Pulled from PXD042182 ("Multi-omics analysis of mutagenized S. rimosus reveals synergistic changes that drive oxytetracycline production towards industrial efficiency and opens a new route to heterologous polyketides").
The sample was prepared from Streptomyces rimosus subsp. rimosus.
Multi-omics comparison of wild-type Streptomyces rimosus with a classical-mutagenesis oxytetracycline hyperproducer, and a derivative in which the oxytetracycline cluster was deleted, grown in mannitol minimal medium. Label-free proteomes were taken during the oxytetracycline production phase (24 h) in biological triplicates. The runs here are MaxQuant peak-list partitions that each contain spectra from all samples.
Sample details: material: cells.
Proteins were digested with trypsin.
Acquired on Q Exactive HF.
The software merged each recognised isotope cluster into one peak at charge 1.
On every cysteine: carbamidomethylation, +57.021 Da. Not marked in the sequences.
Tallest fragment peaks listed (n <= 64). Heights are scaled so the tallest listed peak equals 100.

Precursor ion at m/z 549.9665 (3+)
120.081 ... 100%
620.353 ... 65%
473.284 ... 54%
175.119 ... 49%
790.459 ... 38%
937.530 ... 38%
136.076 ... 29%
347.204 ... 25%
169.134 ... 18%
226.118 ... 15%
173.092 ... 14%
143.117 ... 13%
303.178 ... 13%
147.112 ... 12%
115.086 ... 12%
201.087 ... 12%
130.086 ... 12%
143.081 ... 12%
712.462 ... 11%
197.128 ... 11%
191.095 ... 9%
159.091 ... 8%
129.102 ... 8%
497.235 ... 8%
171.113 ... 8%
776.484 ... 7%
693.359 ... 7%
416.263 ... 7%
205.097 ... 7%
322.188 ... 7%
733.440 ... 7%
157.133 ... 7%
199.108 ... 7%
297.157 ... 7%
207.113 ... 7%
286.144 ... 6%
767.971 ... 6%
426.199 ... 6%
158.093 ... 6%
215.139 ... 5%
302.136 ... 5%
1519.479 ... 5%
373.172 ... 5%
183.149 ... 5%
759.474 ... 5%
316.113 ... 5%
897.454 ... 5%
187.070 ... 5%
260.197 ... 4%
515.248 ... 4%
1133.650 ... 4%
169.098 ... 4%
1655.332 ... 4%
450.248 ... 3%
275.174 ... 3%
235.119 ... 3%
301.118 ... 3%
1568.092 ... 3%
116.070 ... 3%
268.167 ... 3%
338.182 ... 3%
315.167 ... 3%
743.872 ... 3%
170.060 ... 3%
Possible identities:
  AATAEAPVFGLFGIQR 99%
Formula: C76H118N20O21 | Calculated mass: 1646.8780 Da | Error: -0.2 ppm | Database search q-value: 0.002 | Protein match: FG-GAP repeat protein (SRIMR7_08830, A0ABY3YWD1) | Location: 71-86 | Observed mass: 1646.878 Da | Cleavage: one end was not made by the enzyme | Residues whose order the peaks leave open: T3-A4, E5-A6, P7-V8
Peak assignments: a2 (115.09) | immonium F (120.08) | b2 (143.08) | internal-GL-CO (143.12) | y1-NH3 (158.09) | internal-AP (169.10) | internal-PV-CO (169.13) | internal-GL (171.11) | internal-AT (173.09) | y1 (175.12) | internal-PV (197.13) | internal-AE (201.09) | internal-FG (205.10) | b3-H2O (226.12) | internal-APV (268.17) | b4-H2O (297.16) | internal-TAE (302.14) | y2 (303.18) | b4 (315.17) | internal-ATAE (373.17) | y3 (416.26) | b5-H2O (426.20) | y4 (473.28) | b6-H2O (497.24) | b6 (515.25) | y5 (620.35) | b8-H2O (693.36) | y6 (733.44) | y7 (790.46) | b10-H2O (897.45) | y8 (937.53) | y10 (1133.65)